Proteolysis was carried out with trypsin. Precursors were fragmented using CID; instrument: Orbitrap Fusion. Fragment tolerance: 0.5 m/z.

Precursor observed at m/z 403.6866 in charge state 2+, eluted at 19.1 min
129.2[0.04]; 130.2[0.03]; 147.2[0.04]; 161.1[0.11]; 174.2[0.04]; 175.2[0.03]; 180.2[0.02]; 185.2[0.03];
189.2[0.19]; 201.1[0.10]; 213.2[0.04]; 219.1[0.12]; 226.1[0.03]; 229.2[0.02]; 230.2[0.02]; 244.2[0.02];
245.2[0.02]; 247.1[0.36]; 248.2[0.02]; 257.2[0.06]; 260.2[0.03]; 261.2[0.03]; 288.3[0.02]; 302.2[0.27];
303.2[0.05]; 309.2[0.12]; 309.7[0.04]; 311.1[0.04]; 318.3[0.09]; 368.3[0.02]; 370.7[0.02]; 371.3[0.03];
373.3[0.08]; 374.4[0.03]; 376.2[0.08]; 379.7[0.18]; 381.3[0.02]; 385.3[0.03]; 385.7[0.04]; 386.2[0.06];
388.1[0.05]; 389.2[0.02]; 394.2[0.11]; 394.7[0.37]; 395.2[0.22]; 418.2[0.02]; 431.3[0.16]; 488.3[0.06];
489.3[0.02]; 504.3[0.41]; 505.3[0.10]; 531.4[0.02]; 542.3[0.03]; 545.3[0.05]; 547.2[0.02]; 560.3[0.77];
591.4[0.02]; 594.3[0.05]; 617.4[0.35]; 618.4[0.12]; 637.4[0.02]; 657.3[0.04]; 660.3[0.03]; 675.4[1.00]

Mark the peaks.
675.4	y6
560.3	y5
394.7	precursor-H2O^2
247.1	b2
431.3	y4
219.1	a2
376.2	b3
147.2	y1
657.3	y6-H2O
129.2	y1-H2O
260.2	y2
660.3	b6
542.3	y5-H2O
547.2	b5

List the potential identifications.
1. MDEGNLK [0.99]

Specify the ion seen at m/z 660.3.
The signal at m/z 660.3 corresponds to b6, namely the first 6 residues (MDEGNL), charge 1+.

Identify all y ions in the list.
y1, y2, y4, y5 and y6.